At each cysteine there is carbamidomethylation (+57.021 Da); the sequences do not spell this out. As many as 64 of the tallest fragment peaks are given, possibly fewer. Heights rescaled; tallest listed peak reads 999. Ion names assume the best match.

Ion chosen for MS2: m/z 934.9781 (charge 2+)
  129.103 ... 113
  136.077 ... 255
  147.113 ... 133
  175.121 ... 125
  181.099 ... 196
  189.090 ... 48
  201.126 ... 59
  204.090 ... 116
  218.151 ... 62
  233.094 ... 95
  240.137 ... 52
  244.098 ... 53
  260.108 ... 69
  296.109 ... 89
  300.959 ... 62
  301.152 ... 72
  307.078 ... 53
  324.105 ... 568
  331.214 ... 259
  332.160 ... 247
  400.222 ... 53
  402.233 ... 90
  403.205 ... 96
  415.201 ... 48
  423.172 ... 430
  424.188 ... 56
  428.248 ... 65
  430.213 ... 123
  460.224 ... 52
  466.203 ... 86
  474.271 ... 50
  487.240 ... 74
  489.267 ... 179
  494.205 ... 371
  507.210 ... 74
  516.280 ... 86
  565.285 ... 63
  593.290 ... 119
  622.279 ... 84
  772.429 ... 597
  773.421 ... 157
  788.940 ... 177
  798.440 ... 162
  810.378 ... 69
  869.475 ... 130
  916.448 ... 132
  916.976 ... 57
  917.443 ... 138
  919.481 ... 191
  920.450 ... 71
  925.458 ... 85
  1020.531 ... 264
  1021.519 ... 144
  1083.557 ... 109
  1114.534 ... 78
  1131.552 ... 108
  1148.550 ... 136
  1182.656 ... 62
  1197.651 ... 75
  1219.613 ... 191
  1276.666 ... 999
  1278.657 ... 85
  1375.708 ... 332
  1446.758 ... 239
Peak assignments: y1+ (147.113), y4+ (402.233), y5+ (489.267), y8+ (772.429), y9+ (919.481), y10+ (1020.531), y12+ (1219.613), y13+ (1276.666), y14+ (1375.708), y15+ (1446.758), y16++ (773.421), b2+ (324.105), b3+ (423.172), b4+ (494.205), y1-H2O+ (129.103), y11-NH3+ (1131.552), a2+ (296.109), int. CV (260.108), int. AQT (301.152), int. FPS (332.160), int. CVAV (430.213), imm. Y (136.077)
Best candidate: YCVAVGAQTFPSVSAPSK - 99%
Modifications: only the fixed ones | Formula: C83H129N21O26S | Precursor mass error: +14.9 ppm | Bond coverage: 11 of 17 | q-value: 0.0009 | Precursor neutral mass: 1867.942 Da | Stretches of unproven order: Y1-C2, A7-Q8, P11-V13, A15-S17

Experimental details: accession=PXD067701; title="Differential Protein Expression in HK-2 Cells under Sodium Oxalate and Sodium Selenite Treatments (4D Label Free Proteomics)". The sample was prepared from Homo sapiens. Sample conditions: strain: HK-2; material: cells; treatment: sodium oxalate. Peptides were generated by digestion with trypsin. These are HCD spectra acquired on Q Exactive.